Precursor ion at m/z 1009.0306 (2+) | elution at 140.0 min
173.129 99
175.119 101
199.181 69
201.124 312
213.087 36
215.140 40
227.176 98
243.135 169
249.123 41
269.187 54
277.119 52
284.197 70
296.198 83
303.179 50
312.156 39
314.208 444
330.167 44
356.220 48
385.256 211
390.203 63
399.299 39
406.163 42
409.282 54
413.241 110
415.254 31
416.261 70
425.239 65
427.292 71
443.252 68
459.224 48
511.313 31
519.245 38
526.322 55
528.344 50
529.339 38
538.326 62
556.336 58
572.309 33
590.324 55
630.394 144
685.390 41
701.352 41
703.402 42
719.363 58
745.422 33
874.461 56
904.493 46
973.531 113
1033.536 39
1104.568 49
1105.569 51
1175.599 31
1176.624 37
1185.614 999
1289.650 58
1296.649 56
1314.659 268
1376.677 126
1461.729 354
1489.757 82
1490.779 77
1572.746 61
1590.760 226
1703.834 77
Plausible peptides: {"SLLLEFEPDVEDTLLQR": "99%"}
PTMs: none
Error: +2.5 ppm
Backbone bonds with an ion: 14 of 16
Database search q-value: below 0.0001
Species: Mus musculus
Peak assignments:
173.129 99 a2
175.119 101 y1
199.181 69 internal-LL-CO
201.124 312 b2
213.087 36 internal-PD
215.140 40 internal-TL
227.176 98 internal-LL
243.135 169 internal-LE
249.123 41 internal-EF-CO
269.187 54 ?
277.119 52 internal-EF
284.197 70 ?
296.198 83 b3-H2O
303.179 50 y2
312.156 39 internal-PDV
314.208 444 b3
330.167 44 internal-DTL
356.220 48 internal-LLE
385.256 211 ?
390.203 63 internal-LEF
399.299 39 a4
406.163 42 internal-EFE
409.282 54 b4-H2O
413.241 110 ?
415.254 31 ?
416.261 70 y3
425.239 65 ?
427.292 71 b4
443.252 68 internal-DTLL
459.224 48 ?
511.313 31 ?
519.245 38 internal-LEFE
526.322 55 ?
528.344 50 a5
529.339 38 y4
538.326 62 b5-H2O
556.336 58 b5
572.309 33 ?
590.324 55 ?
630.394 144 y5
685.390 41 b6-H2O
701.352 41 ?
703.402 42 b6
719.363 58 ?
745.422 33 y6
874.461 56 y7
904.493 46 ?
973.531 113 y8
1033.536 39 ?
1104.568 49 ?
1105.569 51 ?
1175.599 31 ?
1176.624 37 ?
1185.614 999 y10
1289.650 58 ?
1296.649 56 y11-H2O
1314.659 268 y11
1376.677 126 ?
1461.729 354 y12
1489.757 82 ?
1490.779 77 ?
1572.746 61 y13-H2O
1590.760 226 y13
1703.834 77 y14
Likely interfering peptide: GLIEIISNAAEYENIPIR, 2+, precursor 1008.05. Ions: 284.197 [b3], 385.256 [y3], 413.241 [b4], 526.322 [b5], 904.493 [y7], 1033.536 [y8], 1104.568 [y9], 1175.599 [y10], 1289.650 [y11], 1376.677 [y12], 1489.757 [y13]

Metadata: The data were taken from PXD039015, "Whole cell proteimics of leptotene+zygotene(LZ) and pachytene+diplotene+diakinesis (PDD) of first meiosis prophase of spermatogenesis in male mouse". organism=Mus musculus. The proteins were cleaved with trypsin. The instrument was Q Exactive Plus, and the fragmentation method was HCD.